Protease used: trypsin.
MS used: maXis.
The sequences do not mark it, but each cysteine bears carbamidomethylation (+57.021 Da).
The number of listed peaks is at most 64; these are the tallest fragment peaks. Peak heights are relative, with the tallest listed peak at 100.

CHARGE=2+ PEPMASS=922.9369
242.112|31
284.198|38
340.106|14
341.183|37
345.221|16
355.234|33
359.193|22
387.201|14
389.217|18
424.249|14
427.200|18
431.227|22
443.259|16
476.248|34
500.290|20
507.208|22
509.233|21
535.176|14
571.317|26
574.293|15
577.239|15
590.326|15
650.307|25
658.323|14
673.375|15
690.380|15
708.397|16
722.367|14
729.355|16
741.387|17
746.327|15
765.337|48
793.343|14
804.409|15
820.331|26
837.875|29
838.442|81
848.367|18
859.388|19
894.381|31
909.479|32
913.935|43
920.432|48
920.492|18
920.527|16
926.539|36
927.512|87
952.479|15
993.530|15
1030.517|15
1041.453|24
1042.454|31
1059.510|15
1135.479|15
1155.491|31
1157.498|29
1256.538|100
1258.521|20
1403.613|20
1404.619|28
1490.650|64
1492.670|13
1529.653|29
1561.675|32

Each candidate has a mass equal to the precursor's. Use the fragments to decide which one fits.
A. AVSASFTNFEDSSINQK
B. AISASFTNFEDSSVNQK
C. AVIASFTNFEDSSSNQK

AVIASFTNFEDSSSNQK, candidate C. The b and y ion matches total 4 for A, 1 for B and 15 for C.

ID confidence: firm, 99%
Fragment matches:
y11	1256.538
y13	1490.650
y7	765.337
precursor-H2O++	913.935
b3	284.198
y4	476.248
b4	355.234
y14	1561.675
y8	894.381
y9 isotope	1042.454
y10	1155.491
y15++	837.875
y12 isotope	1404.619
b6-H2O	571.317
y6	650.307
y9	1041.453
y12	1403.613
y3	389.217
b7	690.380
b5-H2O	424.249